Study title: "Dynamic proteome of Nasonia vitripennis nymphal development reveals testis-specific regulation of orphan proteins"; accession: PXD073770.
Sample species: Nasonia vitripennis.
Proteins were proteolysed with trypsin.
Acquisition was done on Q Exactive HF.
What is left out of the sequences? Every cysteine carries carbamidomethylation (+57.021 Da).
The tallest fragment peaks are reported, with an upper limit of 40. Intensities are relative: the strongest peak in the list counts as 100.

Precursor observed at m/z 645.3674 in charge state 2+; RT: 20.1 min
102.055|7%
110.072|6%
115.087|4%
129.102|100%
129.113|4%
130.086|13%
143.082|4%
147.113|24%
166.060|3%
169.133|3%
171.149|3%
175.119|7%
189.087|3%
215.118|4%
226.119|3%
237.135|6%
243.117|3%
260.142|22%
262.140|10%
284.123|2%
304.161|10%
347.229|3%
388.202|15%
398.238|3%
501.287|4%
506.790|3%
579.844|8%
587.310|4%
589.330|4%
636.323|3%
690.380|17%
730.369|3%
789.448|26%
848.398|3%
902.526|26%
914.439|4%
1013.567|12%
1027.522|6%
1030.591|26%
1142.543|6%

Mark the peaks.
- y1 +K, 147.113
- y3 +TV, 347.229
- y5 +NQ, 589.330
- y6 +T, 690.380
- y7 +V, 789.448
- y8 +I, 902.526
- y9 +Q, 1030.591
- y10++ +K, 579.844
- b2 +MK, 260.142
- b3 +Q, 388.202
- b4 +I, 501.287
- y1-H2O, 129.102
- y1-NH3, 130.086
- y9-NH3, 1013.567
- y9-H2O++, 506.790
- b2-NH3, 243.117
- b9-NH3, 1027.522

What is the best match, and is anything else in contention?
MKQIVTNQTVK 99%

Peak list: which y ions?
y1, y3, y5, y6, y7, y8, y9 and y10.

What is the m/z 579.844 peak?
The peak at m/z 579.844 is y10++: the last 10 residues (KQIVTNQTVK), charge 2+.

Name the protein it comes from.
Large ribosomal subunit protein uL6 (A0A7M7TBN8), residues 1 to 11.